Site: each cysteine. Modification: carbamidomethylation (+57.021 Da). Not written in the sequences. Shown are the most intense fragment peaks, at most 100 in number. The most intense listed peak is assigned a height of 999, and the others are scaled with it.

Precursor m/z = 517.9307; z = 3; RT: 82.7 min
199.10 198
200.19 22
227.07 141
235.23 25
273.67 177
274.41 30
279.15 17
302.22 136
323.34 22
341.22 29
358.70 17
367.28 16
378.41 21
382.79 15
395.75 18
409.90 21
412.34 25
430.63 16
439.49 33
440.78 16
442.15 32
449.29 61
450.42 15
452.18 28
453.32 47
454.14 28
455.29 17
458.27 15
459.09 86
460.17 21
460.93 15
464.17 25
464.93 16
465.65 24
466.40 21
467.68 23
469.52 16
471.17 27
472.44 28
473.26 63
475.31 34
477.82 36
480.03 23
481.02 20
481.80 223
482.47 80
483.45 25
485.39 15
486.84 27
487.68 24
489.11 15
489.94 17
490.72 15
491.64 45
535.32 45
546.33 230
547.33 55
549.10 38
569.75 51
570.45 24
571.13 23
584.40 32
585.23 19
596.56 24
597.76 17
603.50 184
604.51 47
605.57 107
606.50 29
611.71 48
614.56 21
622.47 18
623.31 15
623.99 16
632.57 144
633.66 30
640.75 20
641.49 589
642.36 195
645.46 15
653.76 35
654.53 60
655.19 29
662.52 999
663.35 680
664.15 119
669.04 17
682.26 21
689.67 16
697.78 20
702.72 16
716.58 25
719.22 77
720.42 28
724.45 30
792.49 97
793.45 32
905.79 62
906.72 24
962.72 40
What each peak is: [(449.29, "y4"), (546.33, "y5 +P"), (273.67, "y5^2"), (603.50, "y6 +G"), (302.22, "y6^2"), (716.58, "y7 +L"), (227.07, "b2 +LI"), (341.22, "b3 +N"), (412.34, "b4 +A"), (199.10, "a2"), (450.42, "y4 M+1"), (547.33, "y5 M+1"), (604.51, "y6 M+1")]
Peptide: LINAADLTLGPAACK and an aluminium ion in place of three protons (+23.958 Da), position not fixed by the fragments
Estimated confidence: very likely
Source protein: Zona pellucida sperm-binding protein 3 (ZP3, P79762) | Organism: Gallus gallus | Observed mass: 1550.770 Da

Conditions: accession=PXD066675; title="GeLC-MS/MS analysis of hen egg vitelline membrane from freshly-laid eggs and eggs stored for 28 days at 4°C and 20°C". Organism: Gallus gallus. Recorded for this sample: strain: Lohmann Tradition laying hens; material: egg vitelline membrane; time: 28 days storage; treatment: storage at 4 °C. Digestion enzyme: trypsin. Spectrometer: LTQ Orbitrap Velos. Fragments were measured at unit resolution, so match them within 0.5 m/z.